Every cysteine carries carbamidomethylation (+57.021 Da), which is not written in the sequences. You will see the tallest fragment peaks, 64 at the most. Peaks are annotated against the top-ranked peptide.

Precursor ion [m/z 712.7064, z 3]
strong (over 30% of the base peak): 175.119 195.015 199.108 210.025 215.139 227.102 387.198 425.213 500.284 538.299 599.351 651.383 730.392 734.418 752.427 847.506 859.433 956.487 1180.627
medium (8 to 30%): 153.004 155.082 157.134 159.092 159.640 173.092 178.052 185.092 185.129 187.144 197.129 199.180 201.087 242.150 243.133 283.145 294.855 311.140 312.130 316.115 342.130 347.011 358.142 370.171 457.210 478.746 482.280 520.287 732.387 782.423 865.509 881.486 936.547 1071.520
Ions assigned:
y1 175.119
y3 387.198
y4 500.284
y5 599.351
y6 730.392
y7 859.433
y8 956.487
y8²⁺ 478.746
y9 1071.520
b3 312.130
b4 425.213
b5 538.299
b6 651.383
b7 752.427
b8 865.509
b9 936.547
b11 1180.627
y3-NH3 370.171
b5-H2O 520.287
b7-H2O 734.418
b8-H2O 847.506
int(LA-CO) 157.134
int(AE-CO) 173.092
int(LA) 185.129
int(LT-CO) 187.144
int(LT-H2O) 197.129
int(PE-CO) 199.108
int(AE) 201.087
int(LT) 215.139
int(PE) 227.102
int(AED) 316.115
int(EDP) 342.130
int(PEM) 358.142
int(PEMV) 457.210
Peptide: SSHLLLTLAEDPEMVLPDR (weak) or SSHLILTLAEDPEMVLPDR (weak)
Precursor neutral mass: 2135.097 Da

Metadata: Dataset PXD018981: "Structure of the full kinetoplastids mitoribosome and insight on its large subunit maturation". The study covers Leishmania tarentolae and Trypanosoma cruzi cruzi. The peptides result from digestion with trypsin. Peptides were fragmented with HCD and the spectra were recorded on Q Exactive.